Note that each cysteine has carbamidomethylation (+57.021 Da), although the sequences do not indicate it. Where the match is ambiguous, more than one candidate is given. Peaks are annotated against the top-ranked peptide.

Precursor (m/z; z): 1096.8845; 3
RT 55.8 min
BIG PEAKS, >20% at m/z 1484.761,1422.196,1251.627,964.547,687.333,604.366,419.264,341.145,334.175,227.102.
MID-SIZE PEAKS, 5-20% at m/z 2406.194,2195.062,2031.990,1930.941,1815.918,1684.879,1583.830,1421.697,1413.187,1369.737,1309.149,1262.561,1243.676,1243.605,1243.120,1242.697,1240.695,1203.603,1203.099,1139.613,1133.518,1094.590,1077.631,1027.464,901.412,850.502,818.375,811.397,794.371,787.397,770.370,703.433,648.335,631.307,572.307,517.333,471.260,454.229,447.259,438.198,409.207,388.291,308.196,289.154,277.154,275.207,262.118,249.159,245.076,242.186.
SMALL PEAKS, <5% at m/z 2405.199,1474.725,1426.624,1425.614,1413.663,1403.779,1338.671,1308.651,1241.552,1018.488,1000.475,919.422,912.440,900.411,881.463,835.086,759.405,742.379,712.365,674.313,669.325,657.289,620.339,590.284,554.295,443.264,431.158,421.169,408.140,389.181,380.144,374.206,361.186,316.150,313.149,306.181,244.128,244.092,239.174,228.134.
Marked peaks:
mz,ion
275.207,y2 +KK
388.291,y3 +L
517.333,y4 +E
604.366,y5 +S
703.433,y6 +V
850.502,y7 +F
964.547,y8 +N
1077.631,y9 +L
1240.695,y10 +Y
1369.737,y11 +E
1484.761,y12 +D
1583.830,y13 +V
1684.879,y14 +T
1815.918,y15 +M
1930.941,y16 +D
2031.990,y17 +T
2195.062,y18 +Y
2405.199,y20 +PL
1203.099,y20 2+
1251.627,y21 2+ +P
1308.651,y22 2+ +N
1421.697,y24 2+ +PE
334.175,b3 +IGY
447.259,b4 +L
787.397,b7 +PEN
1094.590,b10 +PPL
1243.120,y21-NH3 2+
1413.187,y24-NH3 2+
770.370,b7-NH3
306.181,a3
419.264,a4
759.405,a7
227.102,internal PE
228.134,internal LN
242.186,internal LK
244.092,internal EN
245.076,internal DE
249.159,internal YL-CO
262.118,internal NF
277.154,internal YL
308.196,internal PPL
316.150,internal TVD
341.145,internal PEN
361.186,internal NFV
374.206,internal YLP
380.144,internal YTD
408.140,internal DEY
438.198,internal PENP
454.229,internal LPEN
471.260,internal PPLY
572.307,internal PPLYT
590.284,internal PLYTD
648.335,internal PENPPL
687.333,internal PPLYTD
1203.603,y20 2+ isotope
1309.149,y22 2+ isotope
1422.196,y24 2+ isotope
2406.194,y20 isotope
Likeliest peptide: IGYLPENPPLYTDMTVDEYLNFVSELKK - 99%
Modifications: none; Share of listed intensity explained: 77%; Bond coverage: 22 of 27; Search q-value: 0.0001; Taxon: Acetivibrio thermocellus; Residues the ladder does not order: I1-Y3, P5-E6, P9-L10

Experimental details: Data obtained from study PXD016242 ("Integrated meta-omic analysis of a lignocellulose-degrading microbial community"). The sample: organism: SEM1b microbial consortium (Ruminiclostridium thermocellum, Coprothermobacter proteolyticus, Methanothermobacter thermautotrophicus and others); material: cells from culture; medium: spruce cellulose medium; time: 18 h. Protease used: trypsin. Instrument: Q Exactive (fragmentation by HCD).